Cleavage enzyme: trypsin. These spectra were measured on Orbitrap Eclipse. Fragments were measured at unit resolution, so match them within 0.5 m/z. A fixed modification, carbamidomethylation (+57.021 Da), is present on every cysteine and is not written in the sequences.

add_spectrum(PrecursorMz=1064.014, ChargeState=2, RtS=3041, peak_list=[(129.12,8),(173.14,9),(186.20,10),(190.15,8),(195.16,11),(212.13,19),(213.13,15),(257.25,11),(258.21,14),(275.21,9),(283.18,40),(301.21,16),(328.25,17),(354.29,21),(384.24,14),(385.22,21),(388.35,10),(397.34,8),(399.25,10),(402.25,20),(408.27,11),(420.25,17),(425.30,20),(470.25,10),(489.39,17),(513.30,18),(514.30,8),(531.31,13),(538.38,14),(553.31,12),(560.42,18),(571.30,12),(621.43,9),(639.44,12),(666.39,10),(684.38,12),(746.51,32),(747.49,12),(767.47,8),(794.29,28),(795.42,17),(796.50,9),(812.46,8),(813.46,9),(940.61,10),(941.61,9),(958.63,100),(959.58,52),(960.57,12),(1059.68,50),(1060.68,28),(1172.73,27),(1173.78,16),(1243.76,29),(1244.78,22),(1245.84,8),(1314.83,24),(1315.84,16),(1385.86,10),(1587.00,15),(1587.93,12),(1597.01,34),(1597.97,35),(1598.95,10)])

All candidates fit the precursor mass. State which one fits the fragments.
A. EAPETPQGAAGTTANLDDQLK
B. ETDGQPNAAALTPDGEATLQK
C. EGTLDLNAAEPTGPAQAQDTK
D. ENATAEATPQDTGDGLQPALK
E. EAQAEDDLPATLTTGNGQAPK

B = ETDGQPNAAALTPDGEATLQK.

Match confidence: confident, 99%
Peaks accounted for:
129.12,y1-H2O
257.25,y2-H2O
258.21,y2-NH3
275.21,y2
328.25,b3-H2O
385.22,b4-H2O
388.35,y3
489.39,y4
513.30,b5-H2O
531.31,b5
560.42,y5
746.51,y7
747.49,y7 M+1
813.46,b8
940.61,y9-H2O
958.63,y9
959.58,y9 M+1
1059.68,y10
1060.68,y10 M+1
1172.73,y11
1173.78,y11 M+1
1243.76,y12
1244.78,y12 M+1
1314.83,y13
1315.84,y13 M+1
1385.86,y14
1597.01,y16
1597.97,y16 M+1